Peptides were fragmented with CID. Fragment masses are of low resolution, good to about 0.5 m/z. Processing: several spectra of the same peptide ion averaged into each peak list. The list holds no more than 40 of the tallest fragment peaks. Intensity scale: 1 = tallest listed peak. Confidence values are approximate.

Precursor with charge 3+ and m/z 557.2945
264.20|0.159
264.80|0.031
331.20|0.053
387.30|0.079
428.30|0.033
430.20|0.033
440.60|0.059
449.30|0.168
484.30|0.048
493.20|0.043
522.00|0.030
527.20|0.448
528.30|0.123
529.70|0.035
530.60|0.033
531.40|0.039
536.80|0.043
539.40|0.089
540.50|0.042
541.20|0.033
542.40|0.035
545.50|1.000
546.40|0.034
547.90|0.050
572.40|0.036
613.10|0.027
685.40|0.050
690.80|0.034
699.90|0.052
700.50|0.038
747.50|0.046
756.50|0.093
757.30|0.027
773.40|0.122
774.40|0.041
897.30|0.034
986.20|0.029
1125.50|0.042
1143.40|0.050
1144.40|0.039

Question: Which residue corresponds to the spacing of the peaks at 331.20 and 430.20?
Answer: The spacing comes out at 99.00. That corresponds to valine (V), residue mass 99.07.

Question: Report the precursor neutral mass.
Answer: The m/z less the proton mass (1.00728), all multiplied by 3, is 1668.862 Da.

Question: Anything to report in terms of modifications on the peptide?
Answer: Yes, specifically oxidation on M6.

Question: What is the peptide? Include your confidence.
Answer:
1) TGLRPM[Oxidation]TPDGTPVVGR (confidence 0.99)

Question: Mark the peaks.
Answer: y(5)++ = 264.20, y(3)+ = 331.20, b(7)++ = 387.30, b(4)+ = 428.30, y(4)+ = 430.20, y(9)++ = 449.30, b(9)-H2O++ = 484.30, b(9)++ = 493.20, y(5)+ = 527.20, y(5)+ iso1 = 528.30, b(11)++ = 572.40, y(7)+ = 685.40, y(13)-H2O++ = 690.80, y(13)++ = 699.90, y(14)++ = 756.50, b(7)+ = 773.40, b(7)+ iso1 = 774.40, b(11)-H2O+ = 1125.50, b(11)+ = 1143.40, b(11)+ iso1 = 1144.40

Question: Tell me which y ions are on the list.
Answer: y3, y4, y5, y7, y9, y13 and y14.

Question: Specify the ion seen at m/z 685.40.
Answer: The ion y(7)+ accounts for m/z 685.40: the last 7 residues (GTPVVGR), charge 1+.